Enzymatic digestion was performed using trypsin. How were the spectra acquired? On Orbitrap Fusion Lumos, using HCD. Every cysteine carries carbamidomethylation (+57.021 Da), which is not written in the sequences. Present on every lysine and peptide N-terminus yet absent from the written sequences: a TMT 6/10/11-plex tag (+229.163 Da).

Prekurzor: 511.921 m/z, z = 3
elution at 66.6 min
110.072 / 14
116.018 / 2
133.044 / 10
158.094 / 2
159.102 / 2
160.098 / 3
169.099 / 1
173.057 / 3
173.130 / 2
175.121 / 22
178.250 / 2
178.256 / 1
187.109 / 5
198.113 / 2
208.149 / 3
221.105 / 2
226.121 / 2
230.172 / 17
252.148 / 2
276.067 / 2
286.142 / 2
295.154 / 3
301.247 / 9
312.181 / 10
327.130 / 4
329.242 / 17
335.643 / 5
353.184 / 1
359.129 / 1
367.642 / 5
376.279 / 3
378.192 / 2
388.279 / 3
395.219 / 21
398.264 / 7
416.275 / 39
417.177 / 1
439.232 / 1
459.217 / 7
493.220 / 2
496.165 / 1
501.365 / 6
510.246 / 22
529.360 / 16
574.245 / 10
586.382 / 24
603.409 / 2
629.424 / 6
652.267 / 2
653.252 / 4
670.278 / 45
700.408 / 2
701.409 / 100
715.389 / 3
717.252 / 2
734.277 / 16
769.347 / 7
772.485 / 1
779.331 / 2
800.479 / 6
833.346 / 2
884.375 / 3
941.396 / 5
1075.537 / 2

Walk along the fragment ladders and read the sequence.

Neutral mass 1532.741 Da (precursor m/z 511.921, 3+).

y series, reading in from the C-terminus, initial value water plus a proton (19.018):
y1 175.121: +156.103 = R
y2 312.181: +137.060 = H
y3 459.217: +147.036 = M(+15.99)
y4 574.245: +115.028 = D
y5 734.277: +160.032 = C(+57.02)
y6 833.346: +99.069 = V
From the last y ion to the intact peptide (MH+): 700.40 = a gap, left open

b ladder from the N-terminus, baseline proton = 1.007:
b1 329.242: +328.235 = V with the terminal +229.16
b2 416.275: +87.033 = S
b3 529.360: +113.085 = L/I
b4 586.382: +57.022 = G
b5 701.409: +115.027 = D
b6 800.479: +99.070 = V
b8 1075.537: +275.058 = a gap that could be C(+57.02) + D
Remainder from the last b ion to MH+ minus water: 440.20 = a gap, left open

The matched peptide is VSLGDVCDM(ox)HR, calculated mass 1532.728 Da. The mass differences alone cannot distinguish L from I.

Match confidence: 0.99
Assignments: {"110.072": "imm H", "133.044": "imm C(cam)", "158.094": "y1-NH3+", "173.057": "int. GD", "175.121": "y1+", "230.172": "whole tag", "276.067": "int. CD", "286.142": "int. LGD", "295.154": "y2-NH3+", "301.247": "a1+", "312.181": "y2+", "329.242": "b1+", "335.643": "y5-CH4SO++", "359.129": "y5-NH3++", "367.642": "y5++", "388.279": "a2+", "395.219": "y3-CH4SO+", "398.264": "b2-H2O+", "416.275": "b2+", "417.177": "y6++", "459.217": "y3+", "501.365": "a3+", "510.246": "y4-CH4SO+", "529.360": "b3+", "574.245": "y4+", "586.382": "b4+", "670.278": "y5-CH4SO+", "701.409": "b5+", "717.252": "y5-NH3+", "734.277": "y5+", "769.347": "y6-CH4SO+", "772.485": "a6+", "800.479": "b6+", "833.346": "y6+", "884.375": "y7-CH4SO+", "941.396": "y8-CH4SO+", "1075.537": "b8+"}